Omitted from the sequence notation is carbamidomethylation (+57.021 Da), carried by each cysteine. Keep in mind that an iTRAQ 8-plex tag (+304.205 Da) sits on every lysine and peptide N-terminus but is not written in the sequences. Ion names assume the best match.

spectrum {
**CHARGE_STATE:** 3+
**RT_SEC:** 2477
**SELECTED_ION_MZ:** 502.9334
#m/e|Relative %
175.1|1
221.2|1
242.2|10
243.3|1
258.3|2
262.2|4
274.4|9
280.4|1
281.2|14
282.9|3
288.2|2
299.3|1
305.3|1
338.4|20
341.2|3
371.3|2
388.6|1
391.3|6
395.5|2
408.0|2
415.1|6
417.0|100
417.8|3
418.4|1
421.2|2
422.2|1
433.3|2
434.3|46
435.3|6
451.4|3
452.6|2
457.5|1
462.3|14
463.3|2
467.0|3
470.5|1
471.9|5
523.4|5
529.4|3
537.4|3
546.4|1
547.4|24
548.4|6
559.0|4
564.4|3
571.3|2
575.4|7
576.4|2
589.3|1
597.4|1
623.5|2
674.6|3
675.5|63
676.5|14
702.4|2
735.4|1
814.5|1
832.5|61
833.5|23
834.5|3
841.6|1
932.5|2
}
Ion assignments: {"y2 +SR": 262.2, "y3 +E": 391.3, "y4 +A": 462.3, "y5 +L": 575.4, "y6 +C": 735.4, "y7 +P": 832.5, "y7++": 417.0, "y9++ +IQ": 537.4, "b1 +E": 434.3, "b2 +I": 547.4, "b2++": 274.4, "b3 +Q": 675.5, "b3++": 338.4, "b5++ +PC": 467.0, "b6++ +L": 523.4, "b7++ +A": 559.0, "y8-H2O++": 471.9, "b2-H2O": 529.4, "b1 iso1": 435.3, "y4 iso1": 463.3, "b2 iso1": 548.4, "y5 iso1": 576.4, "b3 iso1": 676.5, "y7 iso1": 833.5}
Best match: EIQPCLAESR
Probability: 99%
Could also be: none
PTMs: only the fixed ones | Chemical formula: C56[13C]7H107N18[15N]O21S | Monoisotopic mass: 1505.7815 Da | Mass error: -2.1 ppm | Explained intensity: 82% | Bonds covered: 8 of 9 | Protein: E3 ubiquitin-protein ligase BRE1B (Rnf40, Q8CJB9) | Residues: 887-896 | Neutral mass: 1505.778 Da

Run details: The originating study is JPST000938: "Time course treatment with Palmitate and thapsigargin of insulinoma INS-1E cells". Sample organism: Rattus rattus. Experimental condition: material: INS-1E insulinoma cells; strain: INS-1E. The proteins were cleaved with trypsin. MS2 spectra: CID, acquired on LTQ Orbitrap Velos. Low-resolution MS/MS; allow 0.5 m/z on fragment masses.